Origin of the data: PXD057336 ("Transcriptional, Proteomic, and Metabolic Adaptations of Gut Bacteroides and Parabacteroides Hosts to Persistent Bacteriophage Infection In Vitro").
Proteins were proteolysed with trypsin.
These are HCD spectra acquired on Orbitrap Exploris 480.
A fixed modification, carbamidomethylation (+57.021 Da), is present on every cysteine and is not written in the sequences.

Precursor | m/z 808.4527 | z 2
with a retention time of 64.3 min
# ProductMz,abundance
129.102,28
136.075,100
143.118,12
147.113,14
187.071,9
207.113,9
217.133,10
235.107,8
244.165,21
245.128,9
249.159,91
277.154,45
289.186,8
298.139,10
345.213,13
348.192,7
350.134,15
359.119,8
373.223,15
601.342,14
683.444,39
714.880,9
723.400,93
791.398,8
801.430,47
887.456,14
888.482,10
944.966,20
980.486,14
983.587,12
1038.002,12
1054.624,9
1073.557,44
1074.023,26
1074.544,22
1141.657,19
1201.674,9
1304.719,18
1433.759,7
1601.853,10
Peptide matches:
#1 GIPFKGQMLNQIAAK (90%)
Modified residues: none; Molecular formula: C73H122N20O19S; Mass error: -0.5 ppm; Protein match: Phosphoribosylaminoimidazole-succinocarboxamide synthase (purC, A0A139LFQ4); Species: Bacteroides intestinalis; Neutral mass: 1614.891 Da; Residues whose order the peaks leave open: G1-I2, P3-F4, G6-Q7, M8-I12
Peak annotations: 129.10 -> y1-H2O+ | 143.12 -> a2+ | 147.11 -> y1+ | 289.19 -> y3+ | 373.22 -> PFK internal | 601.34 -> y11++ | 714.88 -> y13-NH3++ | 723.40 -> y13++ | 888.48 -> y8+ | 1073.56 -> y10+ | 1201.67 -> y11+